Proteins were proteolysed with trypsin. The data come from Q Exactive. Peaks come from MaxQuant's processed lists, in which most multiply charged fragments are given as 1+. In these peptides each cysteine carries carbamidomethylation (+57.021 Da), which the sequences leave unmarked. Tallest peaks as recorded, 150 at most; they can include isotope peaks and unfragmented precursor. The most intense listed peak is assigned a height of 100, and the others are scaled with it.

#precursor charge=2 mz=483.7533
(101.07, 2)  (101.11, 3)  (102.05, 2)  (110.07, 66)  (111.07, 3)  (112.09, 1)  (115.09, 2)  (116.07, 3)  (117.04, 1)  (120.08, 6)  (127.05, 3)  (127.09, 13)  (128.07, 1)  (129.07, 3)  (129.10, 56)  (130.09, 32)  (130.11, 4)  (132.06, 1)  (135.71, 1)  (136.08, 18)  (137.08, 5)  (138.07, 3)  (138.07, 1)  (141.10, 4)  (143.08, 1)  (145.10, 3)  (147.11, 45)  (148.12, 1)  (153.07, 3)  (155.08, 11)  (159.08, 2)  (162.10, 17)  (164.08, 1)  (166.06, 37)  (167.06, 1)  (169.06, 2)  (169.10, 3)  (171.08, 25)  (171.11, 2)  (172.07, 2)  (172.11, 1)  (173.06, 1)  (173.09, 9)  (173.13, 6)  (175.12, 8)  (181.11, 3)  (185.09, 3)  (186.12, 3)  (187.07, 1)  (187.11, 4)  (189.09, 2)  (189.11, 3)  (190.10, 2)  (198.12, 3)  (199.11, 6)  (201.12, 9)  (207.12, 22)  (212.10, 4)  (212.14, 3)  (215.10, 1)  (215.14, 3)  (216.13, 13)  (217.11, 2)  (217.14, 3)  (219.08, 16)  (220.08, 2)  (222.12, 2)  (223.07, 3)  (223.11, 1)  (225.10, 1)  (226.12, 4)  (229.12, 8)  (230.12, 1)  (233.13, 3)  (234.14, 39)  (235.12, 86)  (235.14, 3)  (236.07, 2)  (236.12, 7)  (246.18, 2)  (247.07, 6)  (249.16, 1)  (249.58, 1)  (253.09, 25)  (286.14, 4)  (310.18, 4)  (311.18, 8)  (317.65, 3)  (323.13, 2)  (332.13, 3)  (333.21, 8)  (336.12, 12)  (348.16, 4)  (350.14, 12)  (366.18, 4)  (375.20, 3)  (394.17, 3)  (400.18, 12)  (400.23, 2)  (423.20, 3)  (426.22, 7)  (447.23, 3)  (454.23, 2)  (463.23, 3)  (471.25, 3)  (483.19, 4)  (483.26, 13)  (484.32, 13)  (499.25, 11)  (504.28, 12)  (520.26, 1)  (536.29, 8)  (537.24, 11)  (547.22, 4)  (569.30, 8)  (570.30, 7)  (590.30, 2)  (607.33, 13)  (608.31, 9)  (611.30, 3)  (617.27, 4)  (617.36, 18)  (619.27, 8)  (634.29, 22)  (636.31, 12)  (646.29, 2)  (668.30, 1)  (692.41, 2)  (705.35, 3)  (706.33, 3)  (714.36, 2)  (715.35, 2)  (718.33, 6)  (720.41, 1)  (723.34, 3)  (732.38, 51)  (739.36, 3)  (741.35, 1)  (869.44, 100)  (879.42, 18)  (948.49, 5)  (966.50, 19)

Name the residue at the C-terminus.
K (lysine).

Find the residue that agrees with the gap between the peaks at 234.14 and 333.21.
The residue matching the gap of 99.07 is valine (V), residue mass 99.07.

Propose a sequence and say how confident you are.
PHDLGNVSK
P(correct): 99%
Other candidates: n/a

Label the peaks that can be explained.
869.44 -> y8 | 235.12 -> b2 | 110.07 -> immonium H | 129.10 -> y1-H2O | 732.38 -> y7 | 147.11 -> y1 | 234.14 -> y2 | 130.09 -> y1-NH3 | 253.09 -> int. HD | 207.12 -> a2 | 634.29 -> b6 | 966.50 -> prec | 617.36 -> y6 | 216.13 -> y2-H2O | 400.18 -> int. DLGN | 504.28 -> y5 | 350.14 -> b3 | 201.12 -> int. DL-CO | 229.12 -> int. DL | 333.21 -> y3 | 236.12 -> b2 iso1 | 426.22 -> y8-H2O^2 | 130.11 -> y1-H2O iso1 | 617.27 -> b6-NH3 | 366.18 -> int. HDL | 286.14 -> int. DLG | 187.11 -> int. VS | 423.20 -> int. HDLG | 169.10 -> int. VS-H2O | 317.65 -> b6^2 | 235.14 -> y2 iso1 | 111.07 -> immonium H iso1 | 332.13 -> b3-H2O | 463.23 -> b4 | 217.14 -> y2-H2O iso1 | 101.11 -> immonium K | 715.35 -> b7-H2O | 172.07 -> int. GN | 217.11 -> b2-H2O | 171.11 -> int. LG | 148.12 -> y1 iso1 | 230.12 -> int. DL iso1